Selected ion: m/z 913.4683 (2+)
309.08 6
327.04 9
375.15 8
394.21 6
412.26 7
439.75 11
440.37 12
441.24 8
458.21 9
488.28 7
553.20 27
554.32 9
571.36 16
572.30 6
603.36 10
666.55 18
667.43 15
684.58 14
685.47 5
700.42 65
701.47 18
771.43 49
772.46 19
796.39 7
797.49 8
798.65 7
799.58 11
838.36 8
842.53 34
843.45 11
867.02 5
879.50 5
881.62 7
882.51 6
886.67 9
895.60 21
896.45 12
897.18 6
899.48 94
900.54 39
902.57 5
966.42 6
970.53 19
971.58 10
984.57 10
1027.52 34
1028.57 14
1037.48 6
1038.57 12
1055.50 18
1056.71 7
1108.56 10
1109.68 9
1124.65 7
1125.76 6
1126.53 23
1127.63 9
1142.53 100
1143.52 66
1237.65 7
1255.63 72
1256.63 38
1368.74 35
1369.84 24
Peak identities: b3-H2O at 327.04; y3 at 375.15; b4-H2O at 440.37; b4 at 458.21; y4 at 488.28; b5-H2O at 553.20; b5 at 571.36; b5+i at 572.30; y5 at 603.36; b6-H2O at 666.55; y7 at 771.43; y7+i at 772.46; b7 at 799.58; b8-H2O at 838.36; y8 at 842.53; y8+i at 843.45; y9-H2O at 881.62; y9 at 899.48; y9+i at 900.54; b10-H2O at 966.42; y10 at 970.53; y10+i at 971.58; b10 at 984.57; y11 at 1027.52; y11+i at 1028.57; b11-H2O at 1037.48; b11-NH3 at 1038.57; b11 at 1055.50; y12 at 1142.53; y12+i at 1143.52; y13-H2O at 1237.65; y13 at 1255.63; y13+i at 1256.63; y14 at 1368.74; y14+i at 1369.84
Likeliest peptide: ENTIIIDGAGAPADIEAR
Match confidence: 55%
Also possible: ENTIIIDGAGPAADIEAR (confidence 20%)
Precursor neutral mass: 1824.922 Da

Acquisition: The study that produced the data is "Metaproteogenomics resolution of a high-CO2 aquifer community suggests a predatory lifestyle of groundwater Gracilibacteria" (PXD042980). Conditions of this sample: organism: groundwater microbial community; material: filtered groundwater biomass; setting: high-CO2 cold-water geyser groundwater; extract: SDS protein extract, in-gel tryptic digest. The protease used was trypsin. Instrument = LTQ Orbitrap Elite; fragmentation = CID. Fragments were measured at unit resolution, so match them within 0.5 m/z.